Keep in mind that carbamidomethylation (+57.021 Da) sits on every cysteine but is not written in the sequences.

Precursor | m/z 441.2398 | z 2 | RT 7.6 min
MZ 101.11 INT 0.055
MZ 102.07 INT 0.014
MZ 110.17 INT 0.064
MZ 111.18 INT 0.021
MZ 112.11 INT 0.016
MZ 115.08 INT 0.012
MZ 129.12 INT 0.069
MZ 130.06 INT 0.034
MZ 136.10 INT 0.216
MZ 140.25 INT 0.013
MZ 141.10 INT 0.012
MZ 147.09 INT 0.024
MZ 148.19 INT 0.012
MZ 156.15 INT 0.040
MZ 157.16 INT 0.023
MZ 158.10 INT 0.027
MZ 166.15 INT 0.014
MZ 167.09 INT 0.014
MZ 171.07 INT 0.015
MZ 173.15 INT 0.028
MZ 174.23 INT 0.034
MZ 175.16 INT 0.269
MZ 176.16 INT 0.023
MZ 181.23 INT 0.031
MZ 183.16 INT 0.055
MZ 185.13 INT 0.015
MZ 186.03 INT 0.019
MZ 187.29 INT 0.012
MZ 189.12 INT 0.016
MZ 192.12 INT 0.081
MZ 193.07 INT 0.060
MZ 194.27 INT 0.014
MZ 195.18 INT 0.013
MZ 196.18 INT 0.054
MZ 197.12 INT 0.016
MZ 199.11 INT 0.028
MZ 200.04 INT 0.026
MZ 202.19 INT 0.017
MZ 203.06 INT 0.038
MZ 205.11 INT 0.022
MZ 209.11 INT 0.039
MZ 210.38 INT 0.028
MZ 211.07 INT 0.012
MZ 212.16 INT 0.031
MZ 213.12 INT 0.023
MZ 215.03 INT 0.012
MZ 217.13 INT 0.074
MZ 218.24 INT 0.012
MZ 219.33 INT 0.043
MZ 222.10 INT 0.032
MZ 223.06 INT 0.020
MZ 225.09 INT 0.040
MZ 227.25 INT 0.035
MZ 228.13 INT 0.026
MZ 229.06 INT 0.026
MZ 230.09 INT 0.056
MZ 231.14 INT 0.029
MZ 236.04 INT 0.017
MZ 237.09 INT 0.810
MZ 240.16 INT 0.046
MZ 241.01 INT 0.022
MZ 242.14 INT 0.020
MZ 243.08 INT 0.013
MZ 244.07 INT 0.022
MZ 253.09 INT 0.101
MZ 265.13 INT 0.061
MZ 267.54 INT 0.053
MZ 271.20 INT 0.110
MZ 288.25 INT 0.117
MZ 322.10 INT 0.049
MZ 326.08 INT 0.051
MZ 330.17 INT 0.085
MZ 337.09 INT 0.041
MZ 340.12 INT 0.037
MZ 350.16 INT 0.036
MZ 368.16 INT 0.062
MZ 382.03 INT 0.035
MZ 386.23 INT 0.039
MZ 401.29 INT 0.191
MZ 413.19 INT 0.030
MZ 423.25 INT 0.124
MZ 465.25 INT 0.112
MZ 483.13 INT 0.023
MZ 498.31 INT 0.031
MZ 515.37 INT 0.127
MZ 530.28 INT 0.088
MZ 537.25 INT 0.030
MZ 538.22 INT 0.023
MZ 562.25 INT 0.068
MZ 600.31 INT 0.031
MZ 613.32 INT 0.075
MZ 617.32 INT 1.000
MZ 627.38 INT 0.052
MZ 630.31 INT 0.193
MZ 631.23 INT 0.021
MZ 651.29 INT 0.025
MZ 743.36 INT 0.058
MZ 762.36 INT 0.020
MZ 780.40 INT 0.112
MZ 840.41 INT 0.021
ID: TYSELLR
Assignment confidence: high, 99%
PTMs: none
Precursor mass error: -0.4 ppm
Measured neutral mass: 880.465 Da
Order not shown by the fragments: none
What each peak is: 175.16 -> y1, 288.25 -> y2, 401.29 -> y3, 530.28 -> y4, 617.32 -> y5, 780.40 -> y6, 265.13 -> b2, 158.10 -> y1-NH3, 271.20 -> y2-NH3, 600.31 -> y5-NH3, 237.09 -> a2, 136.10 -> Y immonium

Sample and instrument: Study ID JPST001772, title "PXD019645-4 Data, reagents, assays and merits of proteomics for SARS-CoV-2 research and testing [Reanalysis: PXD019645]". Proteins were proteolysed with trypsin. The data come from Orbitrap Fusion Lumos. Fragments were measured at unit resolution, so match them within 0.5 m/z.